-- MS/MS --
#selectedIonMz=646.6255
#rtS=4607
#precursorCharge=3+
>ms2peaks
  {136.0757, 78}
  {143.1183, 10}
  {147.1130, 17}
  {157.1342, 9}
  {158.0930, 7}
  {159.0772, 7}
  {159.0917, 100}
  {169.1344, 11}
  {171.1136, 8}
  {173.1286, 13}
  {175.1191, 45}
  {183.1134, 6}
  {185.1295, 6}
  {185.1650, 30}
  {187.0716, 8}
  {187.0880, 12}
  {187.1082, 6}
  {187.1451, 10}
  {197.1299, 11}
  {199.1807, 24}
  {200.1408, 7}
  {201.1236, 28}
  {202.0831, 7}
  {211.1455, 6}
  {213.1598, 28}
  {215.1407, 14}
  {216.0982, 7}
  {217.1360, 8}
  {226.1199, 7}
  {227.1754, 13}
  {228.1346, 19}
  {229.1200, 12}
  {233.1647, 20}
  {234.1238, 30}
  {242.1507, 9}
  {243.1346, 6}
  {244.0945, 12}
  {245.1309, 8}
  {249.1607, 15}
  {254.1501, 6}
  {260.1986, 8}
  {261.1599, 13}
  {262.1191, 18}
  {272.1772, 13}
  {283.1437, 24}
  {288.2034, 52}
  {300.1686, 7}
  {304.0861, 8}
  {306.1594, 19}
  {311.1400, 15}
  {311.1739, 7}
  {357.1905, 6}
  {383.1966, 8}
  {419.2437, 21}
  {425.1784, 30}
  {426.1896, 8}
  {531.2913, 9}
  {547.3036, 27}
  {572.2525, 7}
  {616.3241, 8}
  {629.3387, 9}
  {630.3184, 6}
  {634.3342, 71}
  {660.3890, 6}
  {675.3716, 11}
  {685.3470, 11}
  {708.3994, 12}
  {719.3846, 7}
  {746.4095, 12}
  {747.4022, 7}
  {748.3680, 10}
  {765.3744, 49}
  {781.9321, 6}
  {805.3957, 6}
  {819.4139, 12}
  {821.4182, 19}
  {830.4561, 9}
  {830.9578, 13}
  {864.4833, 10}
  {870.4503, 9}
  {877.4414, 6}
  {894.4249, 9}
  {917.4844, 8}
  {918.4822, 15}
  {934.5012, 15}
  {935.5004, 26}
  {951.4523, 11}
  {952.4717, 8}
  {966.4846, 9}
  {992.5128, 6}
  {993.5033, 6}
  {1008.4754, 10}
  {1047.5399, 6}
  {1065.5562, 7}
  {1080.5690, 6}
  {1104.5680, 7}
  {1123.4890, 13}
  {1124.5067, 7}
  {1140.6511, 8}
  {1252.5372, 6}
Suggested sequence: DFYFLEDGGEMSQLMR
Certainty: 90%
PTMs: none
Theoretical neutral mass: 1936.8335 Da
Bonds covered: 11 of 15
Precursor neutral mass: 1936.855 Da
Identified fragments: 136.0757 is Y immonium | 634.3342 is y5 | 765.3744 is y6 | 175.1191 is y1 | 547.3036 is y4 | 419.2437 is y3 | 306.1594 is y2 | 1123.4890 is y10 | 244.0945 is GGE internal | 951.4523 is y8 | 1008.4754 is y9 | 894.4249 is y7 | 383.1966 is y6 2+ | 616.3241 is y5-H2O | 158.0930 is y1-NH3 | 1252.5372 is y11

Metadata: Material from Maribacter sp. MAR_2009_72 was analysed. Sample conditions: strain: MAR_2009_72 (DSM 29384); material: cells; medium: HaHa_100V with 0.3 g/L casamino acids; treatment: galactose; dose: 2 g/L; time: harvest at OD600 0.25. The proteins underwent trypsin digestion. Spectra were acquired by HCD fragmentation; the instrument was Q Exactive HF.